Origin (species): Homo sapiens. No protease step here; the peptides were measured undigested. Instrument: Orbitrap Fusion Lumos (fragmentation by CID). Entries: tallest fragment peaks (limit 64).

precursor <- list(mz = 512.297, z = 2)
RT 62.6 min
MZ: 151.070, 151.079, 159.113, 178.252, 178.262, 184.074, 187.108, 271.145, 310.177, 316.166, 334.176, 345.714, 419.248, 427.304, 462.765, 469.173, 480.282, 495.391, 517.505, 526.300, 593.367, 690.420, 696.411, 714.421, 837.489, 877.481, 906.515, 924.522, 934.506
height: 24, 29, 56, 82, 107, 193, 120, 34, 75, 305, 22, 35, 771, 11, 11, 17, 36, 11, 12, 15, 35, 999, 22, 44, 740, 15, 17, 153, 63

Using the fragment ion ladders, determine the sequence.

Precursor m/z 512.297, charge 2+, neutral mass 1022.579 Da.

y series, read from the C-terminus, starting from water plus a proton (19.018):
y2 310.177: +291.159 = a gap that fits K + Y (order open)
y4 480.282: +170.105 = a gap that fits A + V, or G + L/I (order open)
y5 593.367: +113.085 = L/I
y6 690.420: +97.053 = P
y7 837.489: +147.069 = F
y8 924.522: +87.033 = S
Spacing between the final y ion and MH+: 99.06 = V

b series, N-terminal residue first, counted from a proton (1.007):
b2 187.108: +186.101 = a gap that fits S + V (order open)
b3 334.176: +147.068 = F
b ion 714.421: +380.245 = residues not identified by this step
b ion 877.481: +163.060 = Y
From: last b ion; to: whole peptide (MH+ - H2O); difference: 128.10 = K

Sequence with mass gaps: VSFPL{170.105}YK. Leu and Ile weigh the same, so both are written L.

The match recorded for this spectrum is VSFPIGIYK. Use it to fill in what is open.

170.105: GI, 170.106 by calculation
Peptide mass: 1022.580 Da (calculated).

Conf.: 99%
Assignments:
a2	159.113
b2	187.108
y2	310.177
b3-H2O	316.166
b3	334.176
y6^2	345.714
y7^2	419.248
y8^2	462.765
y4	480.282
b5-H2O	526.300
y5	593.367
y6	690.420
b7-H2O	696.411
b7	714.421
y7	837.489
b8	877.481
y8-H2O	906.515
y8	924.522